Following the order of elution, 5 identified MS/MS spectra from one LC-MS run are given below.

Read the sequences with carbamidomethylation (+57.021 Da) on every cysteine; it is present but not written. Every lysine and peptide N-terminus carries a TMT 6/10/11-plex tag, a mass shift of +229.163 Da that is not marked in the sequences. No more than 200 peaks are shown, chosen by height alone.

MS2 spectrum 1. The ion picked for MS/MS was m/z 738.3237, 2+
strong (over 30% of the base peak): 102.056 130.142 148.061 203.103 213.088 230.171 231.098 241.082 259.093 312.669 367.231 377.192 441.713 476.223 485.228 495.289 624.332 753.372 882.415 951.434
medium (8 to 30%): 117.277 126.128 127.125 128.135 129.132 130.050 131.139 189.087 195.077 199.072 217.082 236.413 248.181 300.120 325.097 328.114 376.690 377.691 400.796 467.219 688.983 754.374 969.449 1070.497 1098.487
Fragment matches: 148.061 y(1) +E; 367.231 b(1) +H; 495.289 b(2) +Q; 624.332 b(3) +E; 753.372 b(4) +E; 882.415 b(5) +E; 441.713 b(5)(2+); 969.449 b(6) +S; 485.228 b(6)(2+); 1098.487 b(7) +E; 130.050 y(1)-H2O; 259.093 y(2)-H2O; 951.434 b(6)-H2O; 476.223 b(6)-H2O(2+); 1070.497 a(7); 189.087 internal-ES-CO; 199.072 internal-ES-H2O; 203.103 internal-ET-CO; 213.088 internal-ET-H2O; 217.082 internal-ES; 231.098 internal-ET; 102.056 imm E; 230.171 cleaved tag; 126.128 tag reporter; 127.125 tag reporter; 128.135 tag reporter; 129.132 tag reporter; 130.142 tag reporter; 131.139 tag reporter; 754.374 b(4) M+1
Top candidate: HQEEESETEE
ID confidence: 99%

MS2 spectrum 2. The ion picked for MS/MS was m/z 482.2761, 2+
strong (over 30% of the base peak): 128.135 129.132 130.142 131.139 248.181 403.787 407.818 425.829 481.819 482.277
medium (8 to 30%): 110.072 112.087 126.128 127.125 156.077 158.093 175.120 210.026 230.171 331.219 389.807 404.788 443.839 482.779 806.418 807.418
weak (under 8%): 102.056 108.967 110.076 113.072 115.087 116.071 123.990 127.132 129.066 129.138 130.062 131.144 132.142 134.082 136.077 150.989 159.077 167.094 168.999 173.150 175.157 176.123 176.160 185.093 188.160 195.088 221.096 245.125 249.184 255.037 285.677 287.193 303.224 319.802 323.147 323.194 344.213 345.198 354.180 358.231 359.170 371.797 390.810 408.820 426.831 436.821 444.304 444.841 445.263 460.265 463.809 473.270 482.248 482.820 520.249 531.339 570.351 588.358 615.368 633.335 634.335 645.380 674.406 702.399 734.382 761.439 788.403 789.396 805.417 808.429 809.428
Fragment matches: 175.120 y(1) +R; 520.249 y(6); 633.335 y(7) +I; 331.219 b(1) +T; 444.304 b(2) +I; 531.339 b(3) +S; 588.358 b(4) +G; 645.380 b(5) +G; 702.399 b(6) +G; 158.093 y(1)-NH3; 245.125 y(2)-NH3; 359.170 y(4)-NH3; 570.351 b(4)-H2O; 303.224 a(1); 674.406 a(6); 473.270 precursor-H2O(2+); 482.277 precursor(2+); 112.087 imm R-NH3; 230.171 cleaved tag; 126.128 tag reporter; 127.125 tag reporter; 127.132 tag reporter; 128.135 tag reporter; 129.132 tag reporter; 129.138 tag reporter; 130.142 tag reporter; 131.139 tag reporter; 131.144 tag reporter; 132.142 tag reporter M+1; 176.123 y(1) M+1; 482.779 precursor(2+) M+1; 634.335 y(7) M+1
Top candidate: TISGGGSR
ID confidence: 99%

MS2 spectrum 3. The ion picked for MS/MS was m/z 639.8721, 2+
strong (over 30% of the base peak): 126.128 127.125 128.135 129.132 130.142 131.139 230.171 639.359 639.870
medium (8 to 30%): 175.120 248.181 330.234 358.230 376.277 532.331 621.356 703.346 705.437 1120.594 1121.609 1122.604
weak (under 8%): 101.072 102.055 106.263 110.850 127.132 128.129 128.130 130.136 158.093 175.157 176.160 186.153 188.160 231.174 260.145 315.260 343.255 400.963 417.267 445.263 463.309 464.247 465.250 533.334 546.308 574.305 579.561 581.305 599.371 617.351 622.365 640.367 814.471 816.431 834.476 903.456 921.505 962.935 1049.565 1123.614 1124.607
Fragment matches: 376.277 y(1) +K; 463.309 y(2) +S; 705.437 y(4) +EL; 834.476 y(5) +E; 921.505 y(6) +S; 358.230 b(1) +Q; 445.263 b(2) +S; 574.305 b(3) +E; 703.346 b(4) +E; 816.431 b(5) +L; 903.456 b(6) +S; 330.234 a(1); 417.267 a(2); 546.308 a(3); 639.870 precursor(2+); 101.072 imm Q; 102.055 imm E; 230.171 cleaved tag; 126.128 tag reporter; 127.125 tag reporter; 127.132 tag reporter; 128.129 tag reporter; 128.130 tag reporter; 128.135 tag reporter; 129.132 tag reporter; 130.136 tag reporter; 130.142 tag reporter; 131.139 tag reporter; 231.174 cleaved tag M+1; 640.367 precursor(2+) M+1
Top candidate: QSEELSK
ID confidence: 98%

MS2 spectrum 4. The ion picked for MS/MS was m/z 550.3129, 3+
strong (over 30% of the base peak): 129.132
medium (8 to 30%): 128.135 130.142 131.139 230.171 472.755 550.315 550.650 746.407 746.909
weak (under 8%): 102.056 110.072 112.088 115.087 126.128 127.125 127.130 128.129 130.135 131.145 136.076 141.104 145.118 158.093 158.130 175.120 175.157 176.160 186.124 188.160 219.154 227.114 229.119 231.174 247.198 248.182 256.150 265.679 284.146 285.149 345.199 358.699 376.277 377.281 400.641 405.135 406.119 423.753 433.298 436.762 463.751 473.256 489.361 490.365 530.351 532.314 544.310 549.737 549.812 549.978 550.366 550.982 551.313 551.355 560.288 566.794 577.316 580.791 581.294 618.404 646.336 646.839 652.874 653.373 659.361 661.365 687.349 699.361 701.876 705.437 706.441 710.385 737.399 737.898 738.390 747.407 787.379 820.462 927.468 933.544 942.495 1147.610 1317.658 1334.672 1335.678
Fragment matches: 376.277 y(1) +K; 489.361 y(2) +L; 618.404 y(3) +E; 705.437 y(4) +S; 820.462 y(5) +D; 933.544 y(6) +L; 652.874 y(9)(2+) +QSR; 345.199 b(1) +D; 560.288 b(3) +QS; 358.699 b(4)(2+) +R; 472.755 b(6)(2+) +LD; 580.791 b(8)(2+) +SE; 699.361 b(4)-NH3; 927.468 b(6)-NH3; 463.751 b(6)-H2O(2+); 544.310 precursor-H2O(3+); 550.315 precursor(3+); 102.056 imm E; 112.088 imm R-NH3; 230.171 cleaved tag; 126.128 tag reporter; 127.125 tag reporter; 127.130 tag reporter; 128.129 tag reporter; 128.135 tag reporter; 129.132 tag reporter; 130.135 tag reporter; 130.142 tag reporter; 131.139 tag reporter; 131.145 tag reporter; 231.174 cleaved tag M+1; 377.281 y(1) M+1; 473.256 b(6)(2+) M+1; 490.365 y(2) M+1; 550.650 precursor(3+) M+1; 550.982 precursor(3+) M+2; 551.313 precursor(3+) M+3; 581.294 b(8)(2+) M+1; 653.373 y(9)(2+) M+1; 706.441 y(4) M+1
Top candidate: DQSRLDSELK
ID confidence: 99%

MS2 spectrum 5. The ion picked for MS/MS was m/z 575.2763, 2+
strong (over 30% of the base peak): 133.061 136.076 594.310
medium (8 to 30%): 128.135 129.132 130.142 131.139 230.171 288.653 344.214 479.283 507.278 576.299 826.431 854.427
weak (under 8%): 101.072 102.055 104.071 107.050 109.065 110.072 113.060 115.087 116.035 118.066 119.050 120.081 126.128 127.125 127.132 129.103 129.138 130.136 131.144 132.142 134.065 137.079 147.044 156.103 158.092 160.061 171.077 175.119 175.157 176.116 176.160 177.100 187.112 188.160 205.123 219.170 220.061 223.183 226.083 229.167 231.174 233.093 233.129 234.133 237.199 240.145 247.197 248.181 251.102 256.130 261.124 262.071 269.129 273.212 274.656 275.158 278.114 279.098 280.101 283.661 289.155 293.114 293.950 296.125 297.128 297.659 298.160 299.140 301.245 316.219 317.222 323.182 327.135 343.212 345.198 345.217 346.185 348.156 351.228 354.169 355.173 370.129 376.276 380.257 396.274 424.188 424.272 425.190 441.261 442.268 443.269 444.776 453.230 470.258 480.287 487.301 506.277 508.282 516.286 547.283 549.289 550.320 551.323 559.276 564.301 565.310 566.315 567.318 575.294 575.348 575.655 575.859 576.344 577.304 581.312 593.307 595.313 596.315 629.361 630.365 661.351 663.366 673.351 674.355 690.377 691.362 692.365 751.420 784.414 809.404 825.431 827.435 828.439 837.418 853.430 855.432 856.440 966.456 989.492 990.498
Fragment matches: 133.061 y(1) +N; 296.125 y(2) +Y; 344.214 b(1) +N; 507.278 b(2) +Y; 594.310 b(3) +S; 691.362 b(4) +P; 854.427 b(5) +Y; 116.035 y(1)-NH3; 278.114 y(2)-H2O; 279.098 y(2)-NH3; 673.351 b(4)-H2O; 316.219 a(1); 479.283 a(2); 566.315 a(3); 663.366 a(4); 826.431 a(5); 233.093 internal-YS-H2O; 233.129 internal-PY-CO; 251.102 internal-YS; 261.124 internal-PY; 299.140 internal-YY-CO; 327.135 internal-YY; 348.156 internal-YSP; 424.188 internal-PYY; 136.076 imm Y; 230.171 cleaved tag; 126.128 tag reporter; 127.125 tag reporter; 127.132 tag reporter; 128.135 tag reporter; 129.132 tag reporter; 129.138 tag reporter; 130.136 tag reporter; 130.142 tag reporter; 131.139 tag reporter; 131.144 tag reporter; 132.142 tag reporter M+1; 134.065 y(1) M+1; 137.079 imm Y M+1; 231.174 cleaved tag M+1; 234.133 internal-PY-CO M+1; 280.101 y(2)-NH3 M+1; 297.128 y(2) M+1; 317.222 a(1) M+1; 345.217 b(1) M+1; 480.287 a(2) M+1; 508.282 b(2) M+1; 567.318 a(3) M+1; 595.313 b(3) M+1; 596.315 b(3) M+2; 674.355 b(4)-H2O M+1; 692.365 b(4) M+1; 827.435 a(5) M+1; 828.439 a(5) M+2; 855.432 b(5) M+1; 856.440 b(5) M+2
Top candidate: NYSPYYN
ID confidence: 99%

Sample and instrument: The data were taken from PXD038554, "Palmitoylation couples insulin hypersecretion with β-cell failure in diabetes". Material from Mus musculus was analysed. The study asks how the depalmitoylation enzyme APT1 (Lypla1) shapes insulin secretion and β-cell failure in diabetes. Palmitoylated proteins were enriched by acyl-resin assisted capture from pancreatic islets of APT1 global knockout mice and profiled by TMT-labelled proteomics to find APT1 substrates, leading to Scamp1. Experimental condition: material: pancreatic islets; extract: acyl-RAC palmitoylated protein enrichment. The sample was digested using trypsin. Acquisition was done on Q Exactive HF.